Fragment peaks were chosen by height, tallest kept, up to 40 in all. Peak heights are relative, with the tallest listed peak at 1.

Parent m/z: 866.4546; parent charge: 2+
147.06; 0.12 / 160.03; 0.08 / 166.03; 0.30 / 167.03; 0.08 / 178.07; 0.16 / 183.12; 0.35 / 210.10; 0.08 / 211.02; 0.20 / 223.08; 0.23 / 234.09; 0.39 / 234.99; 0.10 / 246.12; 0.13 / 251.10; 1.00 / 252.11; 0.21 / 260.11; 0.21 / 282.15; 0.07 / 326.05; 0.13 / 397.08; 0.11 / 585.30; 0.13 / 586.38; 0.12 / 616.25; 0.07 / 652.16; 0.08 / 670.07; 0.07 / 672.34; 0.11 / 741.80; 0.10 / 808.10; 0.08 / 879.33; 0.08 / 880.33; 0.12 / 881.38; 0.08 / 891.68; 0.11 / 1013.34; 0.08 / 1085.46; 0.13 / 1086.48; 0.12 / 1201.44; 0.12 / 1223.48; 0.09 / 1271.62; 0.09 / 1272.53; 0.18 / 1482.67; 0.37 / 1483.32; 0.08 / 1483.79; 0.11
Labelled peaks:
ion	m/z
y1 +K	147.06
y2 +I	260.11
y5 +PID	585.30
y6 +S	672.34
y10	1085.46
y12 +AN[Deamidated]	1271.62
y14++ +PI	741.80
b2 +LH	251.10
b2-NH3	234.09
a2	223.08
ID: LHPIAN[Deamidated]GNNQSPIDIK, probability 65%; LHPIANGNNQ[Deamidated]SPIDIK, probability 10%; LHPIANGNN[Deamidated]QSPIDIK, probability 10%; LHPIANGN[Deamidated]NQSPIDIK, probability 5%
The peaks do not settle the modification site.
Measured neutral mass: 1730.895 Da

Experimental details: The sample was digested using trypsin. How were the ions fragmented? By HCD. Low-resolution MS/MS; allow 0.5 m/z on fragment masses.